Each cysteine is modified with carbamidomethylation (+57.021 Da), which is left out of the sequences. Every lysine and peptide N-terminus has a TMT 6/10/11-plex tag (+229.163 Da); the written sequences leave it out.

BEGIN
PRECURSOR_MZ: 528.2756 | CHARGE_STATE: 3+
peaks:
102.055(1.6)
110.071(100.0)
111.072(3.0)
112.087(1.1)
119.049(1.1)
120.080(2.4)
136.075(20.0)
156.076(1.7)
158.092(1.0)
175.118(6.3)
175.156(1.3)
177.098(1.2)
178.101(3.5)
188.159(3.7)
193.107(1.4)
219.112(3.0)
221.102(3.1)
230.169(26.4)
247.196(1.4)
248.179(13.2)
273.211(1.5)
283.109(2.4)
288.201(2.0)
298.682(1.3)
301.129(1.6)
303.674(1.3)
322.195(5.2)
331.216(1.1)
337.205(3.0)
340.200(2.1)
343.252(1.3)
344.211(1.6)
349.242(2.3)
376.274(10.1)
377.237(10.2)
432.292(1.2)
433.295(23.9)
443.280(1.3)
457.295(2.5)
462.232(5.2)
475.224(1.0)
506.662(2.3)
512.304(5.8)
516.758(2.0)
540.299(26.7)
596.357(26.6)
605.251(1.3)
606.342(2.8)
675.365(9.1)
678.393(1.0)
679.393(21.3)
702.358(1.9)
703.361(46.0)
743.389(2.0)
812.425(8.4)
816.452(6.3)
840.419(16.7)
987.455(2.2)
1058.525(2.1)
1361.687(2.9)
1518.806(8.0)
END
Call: FYYHM[Oxidation]YGK - 99%
Chemical formula: C71[13C]8H109N13[15N]2O17S
Calculated mass: 1581.8056 Da
Intensity explained: 78%
Neutral mass: 1581.805 Da
Order not shown by the fragments: none
Identified fragments:
- 376.27: y1
- 433.30: y2
- 596.36: y3
- 298.68: y3++
- 743.39: y4
- 377.24: b1
- 540.30: b2
- 703.36: b3
- 840.42: b4
- 987.46: b5
- 679.39: y4-CH4SO
- 816.45: y5-CH4SO
- 349.24: a1
- 512.30: a2
- 675.37: a3
- 812.43: a4
- 301.13: int YH
- 110.07: imm(H)
- 120.08: imm(F)
- 136.08: imm(Y)
- 230.17: tag ion

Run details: Taxonomy: Nematostella vectensis. The proteins had been digested by trypsin. The data come from Q Exactive.